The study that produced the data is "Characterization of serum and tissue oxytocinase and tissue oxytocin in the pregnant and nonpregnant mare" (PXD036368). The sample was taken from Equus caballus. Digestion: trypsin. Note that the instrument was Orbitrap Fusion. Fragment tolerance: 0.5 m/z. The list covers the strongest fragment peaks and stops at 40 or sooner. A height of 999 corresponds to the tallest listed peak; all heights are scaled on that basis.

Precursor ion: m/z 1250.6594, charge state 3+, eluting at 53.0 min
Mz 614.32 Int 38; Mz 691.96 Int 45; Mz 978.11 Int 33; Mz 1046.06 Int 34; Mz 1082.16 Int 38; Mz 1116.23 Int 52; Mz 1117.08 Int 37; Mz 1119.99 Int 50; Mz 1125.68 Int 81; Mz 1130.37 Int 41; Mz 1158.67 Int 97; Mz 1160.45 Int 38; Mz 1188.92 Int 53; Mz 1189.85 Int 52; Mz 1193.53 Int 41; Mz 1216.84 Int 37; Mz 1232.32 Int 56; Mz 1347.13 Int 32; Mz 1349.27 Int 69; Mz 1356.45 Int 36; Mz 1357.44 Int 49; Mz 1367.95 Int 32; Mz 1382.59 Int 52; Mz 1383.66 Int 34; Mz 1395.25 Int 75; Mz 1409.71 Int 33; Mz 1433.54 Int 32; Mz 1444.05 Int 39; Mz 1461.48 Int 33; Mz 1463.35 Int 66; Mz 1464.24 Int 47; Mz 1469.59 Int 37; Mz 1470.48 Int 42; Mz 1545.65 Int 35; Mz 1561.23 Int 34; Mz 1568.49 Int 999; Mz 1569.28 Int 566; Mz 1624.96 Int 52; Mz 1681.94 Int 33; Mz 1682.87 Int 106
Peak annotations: {"1382.59": "y_12", "691.96": "y_12^2", "1681.94": "y_15 +TVV", "1463.35": "y_27^2", "1568.49": "y_29^2 +PI", "1046.06": "y_29^3", "1624.96": "y_30^2 +I", "1682.87": "y_31^2 +D", "614.32": "b_7", "1469.59": "b_15", "1125.68": "b_23-H2O^2", "1383.66": "y_12 isotope", "1470.48": "b_15 isotope"}
Sequence: VGSAADIPINVSETDLSLLTATVVPPSGREEPC[+57.0215]LLK picked at isotope +1, very low, 35%